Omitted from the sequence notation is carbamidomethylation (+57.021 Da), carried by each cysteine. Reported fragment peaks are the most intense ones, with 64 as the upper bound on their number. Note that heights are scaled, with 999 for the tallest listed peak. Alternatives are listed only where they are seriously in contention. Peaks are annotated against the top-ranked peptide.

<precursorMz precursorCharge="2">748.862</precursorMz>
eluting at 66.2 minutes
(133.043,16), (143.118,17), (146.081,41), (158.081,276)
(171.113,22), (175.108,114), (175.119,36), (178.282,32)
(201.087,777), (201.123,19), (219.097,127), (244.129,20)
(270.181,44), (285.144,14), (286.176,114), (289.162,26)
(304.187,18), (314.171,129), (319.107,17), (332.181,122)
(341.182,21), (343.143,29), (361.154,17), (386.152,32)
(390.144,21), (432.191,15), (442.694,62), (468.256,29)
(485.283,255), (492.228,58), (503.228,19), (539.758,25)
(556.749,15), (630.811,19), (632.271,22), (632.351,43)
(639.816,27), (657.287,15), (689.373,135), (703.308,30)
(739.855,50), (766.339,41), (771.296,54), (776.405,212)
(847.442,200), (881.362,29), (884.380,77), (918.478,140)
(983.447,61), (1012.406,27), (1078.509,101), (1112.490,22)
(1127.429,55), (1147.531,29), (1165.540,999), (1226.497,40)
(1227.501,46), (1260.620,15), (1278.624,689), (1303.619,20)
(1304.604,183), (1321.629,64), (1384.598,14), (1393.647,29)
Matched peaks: {"332.181": "y3+ +EAL", "847.442": "y8+", "1078.509": "b10+", "539.758": "b10++", "1165.540": "b11+ +S", "314.171": "y3-H2O+", "632.271": "b6-H2O+", "1147.531": "b11-H2O+", "739.855": "p-H2O++"}
Assignment: ESSKSMTVEVSEAL (confidence 60%)
Precursor neutral mass: 1495.709 Da

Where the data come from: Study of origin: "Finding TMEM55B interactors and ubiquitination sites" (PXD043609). In terms of species, the sample is from Homo sapiens. Recorded for this sample: strain: U2OS; material: cells; genotype: overexpression of TMEM55B-GFP; extract: GFP immunoprecipitation, gel bands. The enzyme used for digestion was trypsin. Instrument: Orbitrap Fusion Lumos; fragmentation: HCD.